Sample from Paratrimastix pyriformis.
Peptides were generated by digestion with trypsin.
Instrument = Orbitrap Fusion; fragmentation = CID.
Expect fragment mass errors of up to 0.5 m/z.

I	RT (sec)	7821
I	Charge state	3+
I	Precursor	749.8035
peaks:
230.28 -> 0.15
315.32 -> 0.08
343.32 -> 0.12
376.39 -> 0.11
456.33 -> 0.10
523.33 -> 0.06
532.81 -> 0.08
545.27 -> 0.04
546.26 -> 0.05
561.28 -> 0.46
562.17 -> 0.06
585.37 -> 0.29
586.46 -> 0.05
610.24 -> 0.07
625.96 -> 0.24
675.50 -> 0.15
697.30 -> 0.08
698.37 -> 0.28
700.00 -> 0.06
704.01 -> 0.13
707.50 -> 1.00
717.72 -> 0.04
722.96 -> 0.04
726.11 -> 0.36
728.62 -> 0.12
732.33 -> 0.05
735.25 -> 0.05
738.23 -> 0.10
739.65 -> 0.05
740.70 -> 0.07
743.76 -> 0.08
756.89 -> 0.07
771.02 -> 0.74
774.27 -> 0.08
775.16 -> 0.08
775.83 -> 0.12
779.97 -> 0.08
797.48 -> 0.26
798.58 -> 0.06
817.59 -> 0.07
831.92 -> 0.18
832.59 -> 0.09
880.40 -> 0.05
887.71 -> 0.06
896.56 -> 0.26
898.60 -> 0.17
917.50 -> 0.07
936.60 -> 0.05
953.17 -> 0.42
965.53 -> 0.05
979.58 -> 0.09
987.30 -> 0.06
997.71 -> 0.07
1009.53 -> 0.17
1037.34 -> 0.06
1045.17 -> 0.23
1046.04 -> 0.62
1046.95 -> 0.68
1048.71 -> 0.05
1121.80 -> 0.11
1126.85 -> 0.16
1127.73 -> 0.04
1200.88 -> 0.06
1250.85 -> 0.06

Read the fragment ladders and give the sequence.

Precursor at m/z 749.8035 and 3+, hence neutral mass 2246.389 Da.

y fragments, read from the C-terminus, starting with one water and one proton (19.018):
y1 376.39: +357.37 = K(+229.16)
y2 523.33: +146.94 = F
y3 610.24: +86.91 = S
y4 707.50: +97.26 = P
y6 1121.80: +414.30 = maybe G + K(+229.16); order not shown
y7 1250.85: +129.05 = E
From the end of the y ladder to the whole peptide (MH+): 996.55 = a gap, left open

b ladder as read from the N-terminus, with a proton (1.007) as the base:
b1 343.32: +342.31 = L/I with the terminal +229.16
b2 456.33: +113.01 = L/I
b3 585.37: +129.04 = E
b4 698.37: +113.00 = L/I
b5 797.48: +99.11 = V
b6 898.60: +101.12 = T
b7 997.71: +99.11 = V
b8 1126.85: +129.14 = E

These steps get as far as [TMT6plex]-LLELVTVE{414.30}PSFK[TMT6plex], leaving the gaps open. L is written for L/I.

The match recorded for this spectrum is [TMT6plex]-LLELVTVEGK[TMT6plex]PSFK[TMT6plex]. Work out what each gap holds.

The gap of 414.30 is GK[TMT6plex], calculated 414.279.
Whole peptide: calculated 2246.386 Da, measured 2246.389.

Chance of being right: 99%
Assigned peaks: 315.32 a1, 343.32 b1, 376.39 y1, 456.33 b2, 523.33 y2, 561.28 y6 2+, 585.37 b3, 586.46 b3 isotope, 610.24 y3, 625.96 y7 2+, 675.50 y8 2+, 698.37 b4, 707.50 y4, 726.11 y9 2+, 771.02 b10 2+, 775.83 y10 2+, 797.48 b5, 798.58 b5 isotope, 831.92 y11 2+, 887.71 y12-H2O 2+, 896.56 y12 2+, 898.60 b6, 936.60 b13 2+, 953.17 y13 2+, 997.71 b7, 1121.80 y6, 1126.85 b8, 1127.73 b8 isotope, 1250.85 y7